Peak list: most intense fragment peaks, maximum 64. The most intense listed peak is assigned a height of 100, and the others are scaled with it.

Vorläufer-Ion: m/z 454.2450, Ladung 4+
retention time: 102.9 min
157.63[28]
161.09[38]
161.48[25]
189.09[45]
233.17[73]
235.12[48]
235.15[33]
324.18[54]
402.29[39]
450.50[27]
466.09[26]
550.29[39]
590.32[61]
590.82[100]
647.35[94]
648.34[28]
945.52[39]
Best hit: STFLSVPHWIEDVRK (fairly confident)
Modifications: none
Bond coverage: 4 of 14
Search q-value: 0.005
Neutral mass: 1812.951 Da
Stretches of unproven order: S1-T2, F3-V6, P7-H8, W9-D12, V13-K15
Peaks accounted for: 402.29: y(3), 945.52: y(7), 590.32: y(9)++, 189.09: b(2), 161.09: a(2)

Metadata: Origin (species): Mus musculus. Proteins were subjected to digestion with trypsin. Fragment spectra were generated by HCD and measured on Orbitrap Exploris 480.